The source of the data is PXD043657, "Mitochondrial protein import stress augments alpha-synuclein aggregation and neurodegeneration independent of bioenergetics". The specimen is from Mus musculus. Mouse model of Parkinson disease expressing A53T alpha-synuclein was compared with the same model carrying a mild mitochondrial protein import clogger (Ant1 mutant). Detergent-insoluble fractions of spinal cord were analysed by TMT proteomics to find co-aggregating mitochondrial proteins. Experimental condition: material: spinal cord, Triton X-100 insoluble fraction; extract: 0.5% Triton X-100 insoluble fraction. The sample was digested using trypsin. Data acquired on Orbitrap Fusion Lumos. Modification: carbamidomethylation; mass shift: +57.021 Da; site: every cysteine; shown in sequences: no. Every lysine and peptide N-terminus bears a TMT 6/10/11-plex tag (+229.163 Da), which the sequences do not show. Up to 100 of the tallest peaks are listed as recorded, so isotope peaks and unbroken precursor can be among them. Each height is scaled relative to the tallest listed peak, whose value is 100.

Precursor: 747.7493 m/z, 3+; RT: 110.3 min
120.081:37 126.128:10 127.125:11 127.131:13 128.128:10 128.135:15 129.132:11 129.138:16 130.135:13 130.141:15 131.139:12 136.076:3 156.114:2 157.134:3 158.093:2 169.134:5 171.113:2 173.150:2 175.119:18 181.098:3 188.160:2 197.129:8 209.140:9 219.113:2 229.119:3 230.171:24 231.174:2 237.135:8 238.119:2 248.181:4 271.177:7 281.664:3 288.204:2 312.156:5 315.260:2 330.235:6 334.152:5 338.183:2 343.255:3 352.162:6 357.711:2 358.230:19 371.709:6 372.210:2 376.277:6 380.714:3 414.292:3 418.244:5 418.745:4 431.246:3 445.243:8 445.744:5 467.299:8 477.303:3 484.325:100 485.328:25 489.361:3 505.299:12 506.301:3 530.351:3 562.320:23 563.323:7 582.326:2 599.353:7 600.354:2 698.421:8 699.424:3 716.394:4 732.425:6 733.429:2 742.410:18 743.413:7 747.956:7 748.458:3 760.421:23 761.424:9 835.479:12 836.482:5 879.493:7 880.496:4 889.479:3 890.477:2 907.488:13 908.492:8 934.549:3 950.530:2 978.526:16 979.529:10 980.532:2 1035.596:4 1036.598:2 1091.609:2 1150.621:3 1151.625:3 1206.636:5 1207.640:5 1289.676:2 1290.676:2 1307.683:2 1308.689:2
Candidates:
1) QFGPTFALDTVHVDPVIR - 99%
Molecular formula: C101[13C]4H162N25[15N]O28
Share of listed intensity explained: 88%
Cleavages seen: 15 of 17
Protein's organism: Mus musculus
Order not fixed by the main ion series: P4-T5, P15-V16
Fragment assignments:
m/z 120.08: imm. F
m/z 126.13: tag reporter
m/z 127.13: tag reporter
m/z 127.13: tag reporter
m/z 128.13: tag reporter
m/z 128.14: tag reporter
m/z 129.13: tag reporter
m/z 129.14: tag reporter
m/z 130.14: tag reporter
m/z 130.14: tag reporter
m/z 131.14: tag reporter
m/z 158.09: y1-NH3
m/z 169.13: int. PV-CO
m/z 175.12: y1
m/z 197.13: int. PV
m/z 209.14: int. VH-CO
m/z 219.11: int. FA
m/z 229.12: int. LD
m/z 230.17: intact tag
m/z 231.17: intact tag isotope
m/z 237.14: int. VH
m/z 271.18: y2-NH3
m/z 288.20: y2
m/z 312.16: int. VDP
m/z 330.24: a1
m/z 338.18: int. TVH
m/z 352.16: int. HVD
m/z 358.23: b1
m/z 418.24: y7++
m/z 418.75: y7++ isotope
m/z 467.30: y4-NH3
m/z 477.30: a2
m/z 484.33: y4
m/z 485.33: y4 isotope
m/z 505.30: b2
m/z 506.30: b2 isotope
m/z 562.32: b3
m/z 563.32: b3 isotope
m/z 582.33: y5-NH3
m/z 599.35: y5
m/z 600.35: y5 isotope
m/z 698.42: y6
m/z 699.42: y6 isotope
m/z 732.43: a5
m/z 733.43: a5 isotope
m/z 742.41: b5-H2O
m/z 743.41: b5-H2O isotope
m/z 760.42: b5
m/z 761.42: b5 isotope
m/z 835.48: y7
m/z 836.48: y7 isotope
m/z 879.49: a6
m/z 880.50: a6 isotope
m/z 889.48: b6-H2O
m/z 890.48: b6-H2O isotope
m/z 907.49: b6
m/z 908.49: b6 isotope
m/z 934.55: y8
m/z 950.53: a7
m/z 978.53: b7
m/z 979.53: b7 isotope
m/z 980.53: b7 2nd isotope
m/z 1035.60: y9
m/z 1036.60: y9 isotope
m/z 1091.61: b8
m/z 1150.62: y10
m/z 1151.63: y10 isotope
m/z 1206.64: b9
m/z 1207.64: b9 isotope
m/z 1289.68: b10-H2O
m/z 1290.68: b10-H2O isotope
m/z 1307.68: b10
m/z 1308.69: b10 isotope